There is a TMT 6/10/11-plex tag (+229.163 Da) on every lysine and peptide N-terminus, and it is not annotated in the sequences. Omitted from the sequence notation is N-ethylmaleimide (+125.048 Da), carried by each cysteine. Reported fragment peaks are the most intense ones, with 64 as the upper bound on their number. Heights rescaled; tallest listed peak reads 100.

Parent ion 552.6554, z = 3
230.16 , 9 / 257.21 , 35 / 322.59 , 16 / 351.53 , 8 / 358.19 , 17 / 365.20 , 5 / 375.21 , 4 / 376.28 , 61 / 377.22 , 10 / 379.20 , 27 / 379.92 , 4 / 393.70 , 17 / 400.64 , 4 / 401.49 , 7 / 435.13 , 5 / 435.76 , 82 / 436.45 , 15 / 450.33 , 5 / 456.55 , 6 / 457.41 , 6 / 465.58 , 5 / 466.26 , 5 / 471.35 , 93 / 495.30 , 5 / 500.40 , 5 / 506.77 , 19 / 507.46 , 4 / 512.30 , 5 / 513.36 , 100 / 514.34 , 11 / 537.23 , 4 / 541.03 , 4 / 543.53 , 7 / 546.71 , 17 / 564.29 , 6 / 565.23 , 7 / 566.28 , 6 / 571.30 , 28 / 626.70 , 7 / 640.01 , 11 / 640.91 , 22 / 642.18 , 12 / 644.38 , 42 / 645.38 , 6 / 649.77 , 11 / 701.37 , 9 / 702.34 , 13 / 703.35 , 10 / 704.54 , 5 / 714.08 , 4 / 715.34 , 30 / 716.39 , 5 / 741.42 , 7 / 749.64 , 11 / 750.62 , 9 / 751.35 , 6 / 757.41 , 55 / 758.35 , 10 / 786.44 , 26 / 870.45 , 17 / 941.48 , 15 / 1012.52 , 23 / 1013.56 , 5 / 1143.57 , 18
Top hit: QAAAWLAAMHK, near certain
PTMs: only the fixed ones | Elemental formula: C70[13C]8H124N18[15N]2O17S | Calculated mass: 1654.9383 Da | Bond coverage: 9 of 10 | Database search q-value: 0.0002 | Protein match: Zinc finger FYVE domain-containing protein 21 (Zfyve21, Q8VCM3) | Observed mass: 1654.944 Da | Order not fixed by the main ion series: none
Assignments: y2(2+) at 257.21 | y3(2+) at 322.59 | b1 or y1-18 at 358.19 | y1 at 376.28 | y1 iso1 at 377.22 | b5(2+) at 379.20 | y5(2+) at 393.70 | b6(2+) at 435.76 | y6(2+) at 450.33 | b7(2+) at 471.35 | y2-18 at 495.30 | b3 at 500.40 | b8(2+) at 506.77 | y2 at 513.36 | y2 iso1 at 514.34 | precursor-18(3+) at 546.71 | b4 at 571.30 | b10(2+) at 640.91 | y3 at 644.38 | y3 iso1 at 645.38 | y10(2+) at 649.77 | y4 at 715.34 | y4 iso1 at 716.39 | b5 at 757.41 | b5 iso1 at 758.35 | y5 at 786.44 | b6 at 870.45 | b7 at 941.48 | b8 at 1012.52 | b8 iso1 at 1013.56 | b9 at 1143.57

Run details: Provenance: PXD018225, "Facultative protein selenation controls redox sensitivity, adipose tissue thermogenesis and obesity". The sample was prepared from Mus musculus. The study developed a mass spectrometric method to detect selenium incorporated into proteins in place of sulfur, focusing on thermogenic adipose tissue in mice. It examined facultative selenocysteine incorporation at cysteine sites such as UCP1 C253 and the effect of dietary selenium supplementation. Peptides were generated by digestion with trypsin. Peptides were fragmented with CID and the spectra were recorded on LTQ Orbitrap Velos. MS2 resolution: low (0.5 m/z tolerance).